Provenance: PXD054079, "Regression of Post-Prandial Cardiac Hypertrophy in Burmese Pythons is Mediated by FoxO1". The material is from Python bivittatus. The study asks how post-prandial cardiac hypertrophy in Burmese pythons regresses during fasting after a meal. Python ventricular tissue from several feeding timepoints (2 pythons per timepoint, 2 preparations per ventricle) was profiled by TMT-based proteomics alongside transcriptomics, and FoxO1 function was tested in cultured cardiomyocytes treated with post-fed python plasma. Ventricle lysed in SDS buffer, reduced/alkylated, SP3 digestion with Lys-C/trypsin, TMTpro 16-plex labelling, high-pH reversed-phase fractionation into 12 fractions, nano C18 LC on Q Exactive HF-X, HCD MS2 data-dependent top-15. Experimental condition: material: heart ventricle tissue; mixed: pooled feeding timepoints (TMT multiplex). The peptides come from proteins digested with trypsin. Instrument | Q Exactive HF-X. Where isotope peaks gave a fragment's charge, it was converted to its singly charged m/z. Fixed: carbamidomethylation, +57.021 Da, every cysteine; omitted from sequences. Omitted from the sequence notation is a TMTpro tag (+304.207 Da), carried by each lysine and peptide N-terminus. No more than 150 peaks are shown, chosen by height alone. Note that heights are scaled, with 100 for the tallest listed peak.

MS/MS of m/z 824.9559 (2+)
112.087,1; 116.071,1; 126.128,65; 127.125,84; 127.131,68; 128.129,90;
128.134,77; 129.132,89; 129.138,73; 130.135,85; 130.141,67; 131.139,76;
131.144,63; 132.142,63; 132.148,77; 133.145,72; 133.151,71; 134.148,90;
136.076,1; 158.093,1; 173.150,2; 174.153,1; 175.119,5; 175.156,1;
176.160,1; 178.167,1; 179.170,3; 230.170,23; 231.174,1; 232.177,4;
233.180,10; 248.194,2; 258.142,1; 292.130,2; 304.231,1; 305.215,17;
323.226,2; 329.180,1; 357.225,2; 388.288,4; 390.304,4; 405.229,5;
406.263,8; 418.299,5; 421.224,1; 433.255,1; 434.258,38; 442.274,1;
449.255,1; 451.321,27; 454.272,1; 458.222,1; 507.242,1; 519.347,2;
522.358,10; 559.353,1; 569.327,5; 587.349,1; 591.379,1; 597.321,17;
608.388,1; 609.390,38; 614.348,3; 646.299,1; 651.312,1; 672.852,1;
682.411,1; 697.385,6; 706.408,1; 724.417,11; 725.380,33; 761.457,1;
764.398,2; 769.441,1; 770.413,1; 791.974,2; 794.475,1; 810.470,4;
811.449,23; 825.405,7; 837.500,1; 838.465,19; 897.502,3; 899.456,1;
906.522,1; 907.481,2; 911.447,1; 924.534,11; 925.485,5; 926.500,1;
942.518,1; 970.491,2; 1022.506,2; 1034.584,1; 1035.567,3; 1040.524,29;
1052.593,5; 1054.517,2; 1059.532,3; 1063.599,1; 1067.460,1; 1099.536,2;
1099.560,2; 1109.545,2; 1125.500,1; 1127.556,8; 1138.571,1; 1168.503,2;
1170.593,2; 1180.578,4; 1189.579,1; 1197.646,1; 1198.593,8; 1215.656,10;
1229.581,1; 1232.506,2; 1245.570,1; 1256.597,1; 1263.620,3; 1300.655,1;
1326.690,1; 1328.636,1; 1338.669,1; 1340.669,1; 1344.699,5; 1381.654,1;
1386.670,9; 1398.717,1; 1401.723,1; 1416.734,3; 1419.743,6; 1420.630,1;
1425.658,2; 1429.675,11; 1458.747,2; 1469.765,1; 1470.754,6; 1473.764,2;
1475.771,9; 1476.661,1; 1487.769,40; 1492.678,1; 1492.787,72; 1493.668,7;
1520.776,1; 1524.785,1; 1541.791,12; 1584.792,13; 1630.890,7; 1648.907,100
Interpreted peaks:
* 126.128 = tag reporter
* 127.125 = tag reporter
* 127.131 = tag reporter
* 128.129 = tag reporter
* 128.134 = tag reporter
* 129.132 = tag reporter
* 129.138 = tag reporter
* 130.135 = tag reporter
* 130.141 = tag reporter
* 131.139 = tag reporter
* 131.144 = tag reporter
* 132.142 = tag reporter
* 132.148 = tag reporter
* 133.145 = tag reporter
* 133.151 = tag reporter
* 134.148 = tag reporter
* 136.076 = Y immonium
* 292.130 = YQ internal
* 305.215 = tag ion
* 329.180 = QLS internal
* 406.263 = a1
* 434.258 = b1
* 451.321 = y1
* 522.358 = y2
* 569.327 = a2
* 591.379 = y3-18
* 597.321 = b2
* 609.390 = y3
* 697.385 = a3
* 706.408 = y4-18
* 724.417 = y4
* 725.380 = b3
* 810.470 = a4
* 811.449 = y5
* 838.465 = b4
* 906.522 = y6-18
* 907.481 = b5-18
* 924.534 = y6
* 1022.506 = b6-18
* 1034.584 = y7-18
* 1035.567 = y7-17
* 1040.524 = b6
* 1052.593 = y7
* 1099.560 = a7
* 1109.545 = b7-18
* 1127.556 = b7
* 1170.593 = a8
* 1180.578 = b8-18
* 1197.646 = y8-18
* 1198.593 = b8
* 1215.656 = y8
* 1648.907 = parent
Proposed peptide: EYQLSDSAK
Estimated confidence: 99%
Modifications: only the fixed ones; Elemental formula: C60[13C]14H119N13[15N]4O24; Monoisotopic mass: 1647.8965 Da; Precursor error: +0.5 ppm; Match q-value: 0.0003; Order not fixed by the main ion series: none